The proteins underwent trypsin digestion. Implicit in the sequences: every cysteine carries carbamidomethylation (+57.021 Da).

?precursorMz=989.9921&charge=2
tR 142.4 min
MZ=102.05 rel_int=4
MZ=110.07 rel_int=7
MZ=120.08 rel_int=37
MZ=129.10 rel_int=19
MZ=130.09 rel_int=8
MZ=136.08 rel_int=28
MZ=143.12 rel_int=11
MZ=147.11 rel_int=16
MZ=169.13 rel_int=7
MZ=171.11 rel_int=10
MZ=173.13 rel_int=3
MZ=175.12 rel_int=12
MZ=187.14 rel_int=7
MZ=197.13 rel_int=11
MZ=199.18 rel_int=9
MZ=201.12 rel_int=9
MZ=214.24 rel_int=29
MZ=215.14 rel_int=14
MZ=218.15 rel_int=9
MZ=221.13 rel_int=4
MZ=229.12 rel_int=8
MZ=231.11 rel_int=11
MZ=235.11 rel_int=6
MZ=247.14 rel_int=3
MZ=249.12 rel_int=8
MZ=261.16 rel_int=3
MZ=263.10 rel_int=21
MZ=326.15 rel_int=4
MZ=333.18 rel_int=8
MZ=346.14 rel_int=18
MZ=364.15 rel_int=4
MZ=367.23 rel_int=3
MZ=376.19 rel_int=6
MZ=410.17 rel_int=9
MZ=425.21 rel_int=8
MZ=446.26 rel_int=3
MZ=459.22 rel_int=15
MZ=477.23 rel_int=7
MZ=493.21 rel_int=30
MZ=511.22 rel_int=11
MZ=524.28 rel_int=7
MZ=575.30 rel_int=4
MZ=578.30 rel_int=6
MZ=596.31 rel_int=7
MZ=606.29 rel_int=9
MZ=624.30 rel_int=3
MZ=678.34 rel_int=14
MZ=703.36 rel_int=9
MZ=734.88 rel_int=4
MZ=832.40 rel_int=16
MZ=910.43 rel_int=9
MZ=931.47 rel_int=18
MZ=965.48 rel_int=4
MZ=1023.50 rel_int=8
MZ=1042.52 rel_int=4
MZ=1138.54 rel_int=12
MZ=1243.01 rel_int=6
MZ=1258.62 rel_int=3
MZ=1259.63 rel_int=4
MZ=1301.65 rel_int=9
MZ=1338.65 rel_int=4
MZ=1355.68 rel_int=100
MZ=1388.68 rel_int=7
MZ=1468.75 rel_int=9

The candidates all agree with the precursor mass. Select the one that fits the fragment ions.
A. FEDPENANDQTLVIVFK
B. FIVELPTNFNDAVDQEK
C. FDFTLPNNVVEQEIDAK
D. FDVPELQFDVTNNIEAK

C, peptide FDFTLPNNVVEQEIDAK. Matched ions (b and y): 1 for A, 2 for B, 17 for C and 4 for D.

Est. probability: 0.99
Assigned peaks: 102.05 immonium E | 120.08 immonium F | 129.10 y1-H2O | 130.09 y1-NH3 | 147.11 y1 | 187.14 internal-TL-CO | 197.13 internal-TL-H2O | 201.12 y2-NH3 | 215.14 internal-TL | 218.15 y2 | 221.13 internal-FT-CO | 229.12 internal-VE | 231.11 internal-FT-H2O | 235.11 a2 | 249.12 internal-FT | 263.10 b2 | 326.15 internal-PNN | 333.18 y3 | 346.14 internal-DFT-H2O | 364.15 internal-DFT | 410.17 b3 | 425.21 internal-PNNV | 446.26 y4 | 477.23 internal-DFTL | 493.21 b4-H2O | 511.22 b4 | 524.28 internal-PNNVV | 575.30 y5 | 596.31 a5 | 606.29 b5-H2O | 624.30 b5 | 678.34 y12(2+) | 703.36 y6 | 734.88 y13(2+) | 832.40 y7 | 931.47 y8 | 1258.62 y11 | 1259.63 y11 isotope | 1338.65 y12-NH3 | 1355.68 y12 | 1468.75 y13